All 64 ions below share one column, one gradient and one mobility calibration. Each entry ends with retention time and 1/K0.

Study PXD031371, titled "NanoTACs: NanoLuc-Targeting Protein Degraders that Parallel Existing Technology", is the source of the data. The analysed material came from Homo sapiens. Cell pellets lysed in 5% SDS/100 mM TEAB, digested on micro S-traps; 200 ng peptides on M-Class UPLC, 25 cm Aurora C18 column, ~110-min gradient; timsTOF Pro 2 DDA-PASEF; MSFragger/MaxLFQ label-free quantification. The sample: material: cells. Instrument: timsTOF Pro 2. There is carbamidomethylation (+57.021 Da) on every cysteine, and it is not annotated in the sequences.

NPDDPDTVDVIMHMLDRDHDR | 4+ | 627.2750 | 96.8 min | 0.843
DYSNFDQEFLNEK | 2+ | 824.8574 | 87.6 min | 1.030
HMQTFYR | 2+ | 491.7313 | 33.7 min | 0.819
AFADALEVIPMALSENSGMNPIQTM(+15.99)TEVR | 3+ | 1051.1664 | 112.2 min | 1.094
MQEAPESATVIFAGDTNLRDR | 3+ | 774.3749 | 78.8 min | 1.050
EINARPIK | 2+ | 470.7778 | 14.3 min | 0.792
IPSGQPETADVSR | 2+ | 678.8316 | 42.0 min | 0.924
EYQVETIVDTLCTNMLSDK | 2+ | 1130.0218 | 107.5 min | 1.238
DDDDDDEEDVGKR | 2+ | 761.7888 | 14.8 min | 0.957
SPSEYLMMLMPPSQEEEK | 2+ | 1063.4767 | 101.2 min | 1.178
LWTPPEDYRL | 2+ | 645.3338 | 88.0 min | 0.934
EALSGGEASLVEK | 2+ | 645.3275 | 53.7 min | 0.933
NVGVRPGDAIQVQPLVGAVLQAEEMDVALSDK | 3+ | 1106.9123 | 111.7 min | 1.075
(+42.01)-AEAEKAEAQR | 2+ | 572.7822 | 32.9 min | 0.870
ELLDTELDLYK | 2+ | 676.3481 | 91.5 min | 0.985
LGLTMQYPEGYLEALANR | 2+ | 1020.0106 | 105.3 min | 1.171
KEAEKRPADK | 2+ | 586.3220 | 36.6 min | 0.882
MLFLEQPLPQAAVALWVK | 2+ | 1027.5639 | 113.2 min | 1.190
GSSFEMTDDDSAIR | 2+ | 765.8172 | 62.4 min | 0.976
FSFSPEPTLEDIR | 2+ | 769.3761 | 92.4 min | 0.990
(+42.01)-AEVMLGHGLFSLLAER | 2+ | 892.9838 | 100.0 min | 1.089
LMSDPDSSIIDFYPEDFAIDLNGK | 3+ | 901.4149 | 111.9 min | 1.070
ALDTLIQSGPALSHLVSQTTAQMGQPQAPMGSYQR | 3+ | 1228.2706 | 103.6 min | 1.136
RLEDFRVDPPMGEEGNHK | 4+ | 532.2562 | 56.6 min | 0.836
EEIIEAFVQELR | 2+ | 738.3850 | 107.5 min | 0.973
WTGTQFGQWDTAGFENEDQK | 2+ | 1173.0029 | 91.0 min | 1.221
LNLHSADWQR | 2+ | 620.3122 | 39.0 min | 0.926
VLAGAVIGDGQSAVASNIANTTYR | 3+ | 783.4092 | 88.6 min | 1.028
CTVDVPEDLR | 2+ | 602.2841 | 60.2 min | 0.903
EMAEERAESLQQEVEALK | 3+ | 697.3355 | 81.9 min | 0.878
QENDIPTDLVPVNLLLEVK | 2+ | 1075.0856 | 112.0 min | 1.224
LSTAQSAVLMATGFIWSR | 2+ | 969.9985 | 110.6 min | 1.144
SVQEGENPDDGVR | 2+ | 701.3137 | 35.4 min | 0.917
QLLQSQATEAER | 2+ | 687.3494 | 43.6 min | 0.954
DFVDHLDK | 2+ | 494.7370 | 47.4 min | 0.826
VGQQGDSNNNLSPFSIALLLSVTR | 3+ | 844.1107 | 114.1 min | 1.061
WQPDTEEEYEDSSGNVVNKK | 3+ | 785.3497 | 57.8 min | 0.985
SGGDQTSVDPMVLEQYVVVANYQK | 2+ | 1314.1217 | 103.1 min | 1.324
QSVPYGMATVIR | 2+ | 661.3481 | 72.8 min | 0.939
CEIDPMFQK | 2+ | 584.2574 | 62.4 min | 0.876
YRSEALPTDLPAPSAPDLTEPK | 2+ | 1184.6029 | 83.0 min | 1.237
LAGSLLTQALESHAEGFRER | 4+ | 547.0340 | 86.4 min | 0.813
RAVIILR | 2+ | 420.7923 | 40.2 min | 0.787
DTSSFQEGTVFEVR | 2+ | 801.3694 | 81.6 min | 0.999
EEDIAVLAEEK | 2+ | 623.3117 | 65.1 min | 0.920
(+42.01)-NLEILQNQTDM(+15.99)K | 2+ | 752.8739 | 73.0 min | 1.000
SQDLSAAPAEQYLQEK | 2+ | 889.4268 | 71.5 min | 1.087
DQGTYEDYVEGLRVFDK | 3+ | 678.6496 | 94.5 min | 0.905
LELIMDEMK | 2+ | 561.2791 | 81.9 min | 0.877
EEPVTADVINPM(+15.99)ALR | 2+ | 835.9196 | 80.5 min | 1.038
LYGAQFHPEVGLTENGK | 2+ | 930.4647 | 69.4 min | 1.122
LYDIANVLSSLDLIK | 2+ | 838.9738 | 115.6 min | 1.052
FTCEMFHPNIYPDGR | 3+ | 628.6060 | 78.0 min | 0.884
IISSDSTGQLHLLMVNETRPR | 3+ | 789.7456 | 76.0 min | 1.023
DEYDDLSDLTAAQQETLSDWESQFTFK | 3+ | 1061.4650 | 115.1 min | 1.072
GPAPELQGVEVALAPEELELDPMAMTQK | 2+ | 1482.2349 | 110.5 min | 1.424
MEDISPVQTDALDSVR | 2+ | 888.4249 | 81.5 min | 1.083
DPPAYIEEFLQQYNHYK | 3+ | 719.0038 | 105.3 min | 0.916
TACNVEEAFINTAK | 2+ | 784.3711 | 73.2 min | 1.014
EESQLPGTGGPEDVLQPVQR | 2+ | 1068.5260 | 79.9 min | 1.129
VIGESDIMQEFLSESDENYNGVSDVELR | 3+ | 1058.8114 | 109.2 min | 1.056
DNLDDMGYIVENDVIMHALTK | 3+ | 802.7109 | 109.5 min | 0.929
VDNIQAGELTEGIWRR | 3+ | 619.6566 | 81.3 min | 0.880
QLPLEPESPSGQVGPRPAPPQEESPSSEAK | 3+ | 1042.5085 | 68.6 min | 1.075